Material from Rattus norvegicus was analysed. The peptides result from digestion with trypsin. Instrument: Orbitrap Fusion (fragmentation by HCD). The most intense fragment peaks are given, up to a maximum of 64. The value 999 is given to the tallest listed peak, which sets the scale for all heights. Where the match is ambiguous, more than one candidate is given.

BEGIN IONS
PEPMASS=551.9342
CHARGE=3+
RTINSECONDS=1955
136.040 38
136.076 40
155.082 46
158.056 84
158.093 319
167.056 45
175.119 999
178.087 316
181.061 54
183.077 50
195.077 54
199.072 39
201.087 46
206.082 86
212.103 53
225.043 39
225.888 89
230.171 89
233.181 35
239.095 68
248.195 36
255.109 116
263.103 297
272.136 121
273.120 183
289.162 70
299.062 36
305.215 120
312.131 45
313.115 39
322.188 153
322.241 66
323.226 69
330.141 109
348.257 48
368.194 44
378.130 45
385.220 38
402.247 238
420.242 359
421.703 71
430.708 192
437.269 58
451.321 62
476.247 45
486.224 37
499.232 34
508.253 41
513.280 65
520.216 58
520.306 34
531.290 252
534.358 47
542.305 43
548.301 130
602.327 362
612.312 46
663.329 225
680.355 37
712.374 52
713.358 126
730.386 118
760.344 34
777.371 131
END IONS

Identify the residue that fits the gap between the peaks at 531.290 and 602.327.
Observed difference: 71.037. Matching residue: alanine (A). Residue mass: 71.037.

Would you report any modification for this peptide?
Yes (a TMTpro tag on the N-terminus and oxidation on M5).

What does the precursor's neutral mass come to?
1652.781 Da; that is (m/z − 1.00728) times 3.

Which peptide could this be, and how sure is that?
(+304.21)-DQDNM(+15.99)QAELNR
Assignment confidence: 99%

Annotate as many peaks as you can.
175.12 → y1
602.33 → y5
420.24 → b1
158.09 → y1-NH3
531.29 → y4
402.25 → y3
663.33 → b3
777.37 → b4
548.30 → b2
713.36 → y6-NH3
272.14 → y2-NH3
305.22 → tag ion
730.39 → y6
289.16 → y2
513.28 → y4-H2O
712.37 → y6-H2O
183.08 → internal-AE-H2O
201.09 → internal-AE
385.22 → y3-NH3
520.31 → a2
760.34 → b4-NH3

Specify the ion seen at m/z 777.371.
At m/z 777.371 the ion is b4, which denotes the first 4 residues (DQDN), charge 1+.

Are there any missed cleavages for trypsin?
None present.

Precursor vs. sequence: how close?
Referenced to the computed m/z of 551.9322, the error is +3.6 ppm.